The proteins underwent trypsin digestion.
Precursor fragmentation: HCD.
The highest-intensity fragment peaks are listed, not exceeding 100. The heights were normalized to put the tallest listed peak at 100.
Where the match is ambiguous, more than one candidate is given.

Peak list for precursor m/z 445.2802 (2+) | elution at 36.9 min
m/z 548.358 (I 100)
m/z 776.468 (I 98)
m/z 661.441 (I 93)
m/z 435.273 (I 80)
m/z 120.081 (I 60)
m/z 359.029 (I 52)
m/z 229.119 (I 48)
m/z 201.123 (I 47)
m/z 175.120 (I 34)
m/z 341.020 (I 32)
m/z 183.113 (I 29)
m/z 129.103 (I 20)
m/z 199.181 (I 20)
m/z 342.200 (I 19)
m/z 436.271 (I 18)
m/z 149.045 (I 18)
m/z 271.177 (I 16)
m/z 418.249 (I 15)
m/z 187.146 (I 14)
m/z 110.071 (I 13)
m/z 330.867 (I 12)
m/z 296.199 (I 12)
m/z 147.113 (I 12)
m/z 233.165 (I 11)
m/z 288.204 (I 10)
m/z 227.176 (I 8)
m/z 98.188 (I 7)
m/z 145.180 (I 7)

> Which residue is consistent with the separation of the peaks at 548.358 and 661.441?
The spacing comes out at 113.083. That corresponds to leucine or isoleucine (L/I), residue mass 113.084.

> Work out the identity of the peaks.
y1 at 175.120, y2 at 288.204, y3 at 435.273, y4 at 548.358, y5 at 661.441, y6 at 776.468, b2 at 229.119, b3 at 342.200, y2-NH3 at 271.177, y3-NH3 at 418.249, a2 at 201.123, p-H2O++ at 436.271, int II-CO at 199.181, int II at 227.176, imm(F) at 120.081

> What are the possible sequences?
LDIIFIR
Estimated confidence: good

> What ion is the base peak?
Assignment for m/z 548.358: y4, i.e. the last 4 residues (IFIR), charge 1+.

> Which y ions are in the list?
y1, y2, y3, y4, y5 and y6.

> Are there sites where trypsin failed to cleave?
Missed cleavages: none.